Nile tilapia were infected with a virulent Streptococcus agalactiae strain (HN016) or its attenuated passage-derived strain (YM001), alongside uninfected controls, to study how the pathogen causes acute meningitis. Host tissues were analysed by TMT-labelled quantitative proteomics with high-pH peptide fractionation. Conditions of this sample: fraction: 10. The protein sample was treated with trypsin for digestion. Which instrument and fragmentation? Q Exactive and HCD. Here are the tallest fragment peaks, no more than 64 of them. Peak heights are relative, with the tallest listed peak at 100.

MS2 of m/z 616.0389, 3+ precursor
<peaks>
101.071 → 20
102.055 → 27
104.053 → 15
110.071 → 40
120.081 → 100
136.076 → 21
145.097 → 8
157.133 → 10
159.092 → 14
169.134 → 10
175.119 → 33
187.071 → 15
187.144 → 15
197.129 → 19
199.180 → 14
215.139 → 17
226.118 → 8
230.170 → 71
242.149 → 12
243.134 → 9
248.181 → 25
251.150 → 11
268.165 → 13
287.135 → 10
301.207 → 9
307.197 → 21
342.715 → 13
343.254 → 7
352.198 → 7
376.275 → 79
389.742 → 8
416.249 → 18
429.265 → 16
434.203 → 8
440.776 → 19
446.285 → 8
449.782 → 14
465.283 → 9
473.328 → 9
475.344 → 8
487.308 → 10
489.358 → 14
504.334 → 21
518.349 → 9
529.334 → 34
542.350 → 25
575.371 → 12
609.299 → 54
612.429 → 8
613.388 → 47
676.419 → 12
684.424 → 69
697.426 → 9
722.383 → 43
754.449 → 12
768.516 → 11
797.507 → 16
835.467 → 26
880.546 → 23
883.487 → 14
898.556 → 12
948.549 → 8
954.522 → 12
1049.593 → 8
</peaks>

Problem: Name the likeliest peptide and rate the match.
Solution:
1. [TMT6plex]-AQLAAITLIIGTFER | 99%

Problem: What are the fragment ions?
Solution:
- 175.119: y1
- 226.118: y3^2
- 609.299: y5
- 722.383: y6
- 835.467: y7
- 948.549: y8
- 1049.593: y9
- 301.207: b1
- 429.265: b2
- 542.350: b3
- 613.388: b4
- 684.424: b5
- 797.507: b6
- 898.556: b7
- 287.135: y2-17
- 434.203: y3-17
- 880.546: b7-18
- 101.071: imm Q
- 102.055: imm E
- 120.081: imm F
- 230.170: cleaved tag

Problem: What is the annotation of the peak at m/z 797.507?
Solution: At m/z 797.507 the ion is b6, which denotes the first 6 residues (AQLAAI), charge 1+.

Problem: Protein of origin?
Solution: Vacuolar protein sorting-associated protein 35 (VPS35, A0A669C8Z3), residues 625 to 639.